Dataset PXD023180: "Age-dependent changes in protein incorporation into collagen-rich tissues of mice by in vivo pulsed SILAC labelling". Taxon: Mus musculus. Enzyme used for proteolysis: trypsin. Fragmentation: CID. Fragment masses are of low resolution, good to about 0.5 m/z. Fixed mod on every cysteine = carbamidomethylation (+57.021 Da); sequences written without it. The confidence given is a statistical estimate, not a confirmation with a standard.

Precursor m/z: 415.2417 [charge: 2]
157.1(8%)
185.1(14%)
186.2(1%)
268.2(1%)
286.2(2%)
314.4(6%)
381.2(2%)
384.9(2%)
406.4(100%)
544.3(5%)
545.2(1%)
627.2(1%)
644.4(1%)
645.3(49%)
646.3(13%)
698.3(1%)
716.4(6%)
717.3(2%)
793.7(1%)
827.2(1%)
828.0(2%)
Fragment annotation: 381.2 y3+ +LDK(+6.02), 645.3 y5+ +TY, 716.4 y6+ +A, 185.1 b2+ +LA, 286.2 b3+ +T, 314.4 y5-H2O++, 157.1 a2+, 406.4 precursor-H2O++, 646.3 y5+ 13C, 717.3 y6+ 13C
First choice: LATYLDK(+6.02) 99%
Modified residues: a heavy SILAC label on K7
Precursor error: -0.0 ppm
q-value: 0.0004
Measured neutral mass: 828.469 Da